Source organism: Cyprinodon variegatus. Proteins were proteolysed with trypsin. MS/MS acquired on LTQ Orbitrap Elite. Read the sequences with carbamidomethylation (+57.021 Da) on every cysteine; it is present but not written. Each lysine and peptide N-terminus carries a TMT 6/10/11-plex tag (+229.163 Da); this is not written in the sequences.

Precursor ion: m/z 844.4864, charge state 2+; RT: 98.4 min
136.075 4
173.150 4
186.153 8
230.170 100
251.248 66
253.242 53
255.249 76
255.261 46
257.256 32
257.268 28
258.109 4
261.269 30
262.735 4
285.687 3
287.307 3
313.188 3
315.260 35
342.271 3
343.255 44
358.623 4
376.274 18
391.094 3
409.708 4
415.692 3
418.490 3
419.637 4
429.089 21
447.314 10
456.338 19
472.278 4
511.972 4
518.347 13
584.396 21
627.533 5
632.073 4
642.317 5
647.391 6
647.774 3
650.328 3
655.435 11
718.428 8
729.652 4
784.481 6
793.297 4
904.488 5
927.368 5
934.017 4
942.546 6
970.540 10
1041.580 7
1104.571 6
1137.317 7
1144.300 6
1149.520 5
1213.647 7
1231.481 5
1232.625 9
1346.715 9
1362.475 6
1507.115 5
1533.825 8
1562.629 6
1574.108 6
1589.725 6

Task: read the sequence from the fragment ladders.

Precursor m/z 844.4864, charge 2+, neutral mass 1686.958 Da.

y ions: C-terminus first, starting mass water plus a proton (19.018):
y1 376.274: +357.256 = K(+229.16)
y2 447.314: +71.040 = A
y3 518.347: +71.033 = A
y4 647.391: +129.044 = E
y5 718.428: +71.037 = A
y(n) 904.488: +186.060 = a mass that would fit W, or A + D, or E + G
y(n) 1104.571: +200.083 = a mass that would fit A + E
y(n) 1232.625: +128.054 = Q
Subtracting the last y ion from MH+: 455.34 = a gap consistent with L/I + L/I, after taking off the terminal +229.16

b fragments, read from the N-terminus, starting with one proton (1.007):
b1 343.255: +342.248 = L/I with the terminal +229.16
b2 456.338: +113.083 = L/I
b3 584.396: +128.058 = Q
b4 655.435: +71.039 = A
b5 784.481: +129.046 = E
b7 970.540: +186.059 = a mass that would fit A + D, or E + G
b8 1041.580: +71.040 = A

Putting the steps together: LLQAE(186.059 Da)AEAAK. This is not a full sequence. Read L as L or I.

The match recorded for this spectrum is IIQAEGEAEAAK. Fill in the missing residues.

- GE: calculated 186.064, observed 186.059
Whole peptide: calculated 1686.956 Da, measured 1686.958.

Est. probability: 0.99
Peak labels: 230.170 is tag ion | 258.109 is AEG internal | 313.188 is IQA internal | 315.260 is a1 | 343.255 is b1 | 376.274 is y1 | 447.314 is y2 | 456.338 is b2 | 518.347 is y3 | 584.396 is b3 | 647.391 is y4 | 655.435 is b4 | 718.428 is y5 | 784.481 is b5 | 904.488 is y7 | 942.546 is a7 | 970.540 is b7 | 1041.580 is b8 | 1104.571 is y9 | 1232.625 is y10